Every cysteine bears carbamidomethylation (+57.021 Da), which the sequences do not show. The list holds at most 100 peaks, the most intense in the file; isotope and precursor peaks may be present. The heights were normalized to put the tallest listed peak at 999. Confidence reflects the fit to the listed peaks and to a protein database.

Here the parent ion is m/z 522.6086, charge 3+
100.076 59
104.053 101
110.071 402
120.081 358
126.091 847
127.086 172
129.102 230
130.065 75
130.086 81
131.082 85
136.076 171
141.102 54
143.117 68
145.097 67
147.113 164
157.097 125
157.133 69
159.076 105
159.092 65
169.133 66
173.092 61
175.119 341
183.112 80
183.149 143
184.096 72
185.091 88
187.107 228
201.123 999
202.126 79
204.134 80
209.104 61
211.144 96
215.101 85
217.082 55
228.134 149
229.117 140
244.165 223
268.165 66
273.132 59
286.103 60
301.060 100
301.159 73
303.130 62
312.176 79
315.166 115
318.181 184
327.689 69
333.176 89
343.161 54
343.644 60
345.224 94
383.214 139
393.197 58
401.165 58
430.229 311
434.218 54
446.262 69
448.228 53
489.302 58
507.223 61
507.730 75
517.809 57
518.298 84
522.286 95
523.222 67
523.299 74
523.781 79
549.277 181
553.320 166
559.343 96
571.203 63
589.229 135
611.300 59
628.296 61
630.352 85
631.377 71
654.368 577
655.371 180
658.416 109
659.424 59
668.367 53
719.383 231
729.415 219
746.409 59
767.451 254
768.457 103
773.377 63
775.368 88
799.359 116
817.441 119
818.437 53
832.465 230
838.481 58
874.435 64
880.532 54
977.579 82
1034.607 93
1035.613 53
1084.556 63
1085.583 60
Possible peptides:
  PSSEMGPLITK(ac)AHR | 99%
PTMs: acetylation on K11
Formula: C67H112N20O21S
Monoisotopic mass: 1564.8032 Da
Intensity explained: 34%
Bond coverage: 11 of 13
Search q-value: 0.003
Measured neutral mass: 1564.804 Da
Residues the ladder does not order: P1-S2, S3-E4
Explained peaks:
126.091 → imm K(ac)-NH3
654.368 → y5
110.071 → imm H
175.119 → y1
767.451 → y6
655.371 → y5 iso1
553.320 → y4
383.214 → y3
589.229 → b6
157.097 → a2
799.359 → b8
768.457 → y6 iso1
104.053 → imm M
1034.607 → y9
185.091 → b2
977.579 → y8
312.176 → y2
327.689 → y5²⁺
143.117 → imm K(ac)
268.165 → int(GPL)
401.165 → b4
489.302 → y8²⁺
517.809 → y9²⁺
880.532 → y7
1035.613 → y9 iso1

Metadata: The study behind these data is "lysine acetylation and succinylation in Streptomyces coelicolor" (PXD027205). The origin of the sample is Streptomyces coelicolor. Mycelium from TSB with 50 mM glucose was lysed in urea buffer with deacetylase inhibitors, TCA-precipitated and trypsin-digested. Acetyl- or succinyl-lysine peptides were enriched with antibody beads and run by nanoLC-MS/MS, data-dependent top 20, on a Q Exactive Orbitrap. The proteins had been digested by trypsin. MS/MS on Q Exactive HF-X, fragmentation by HCD.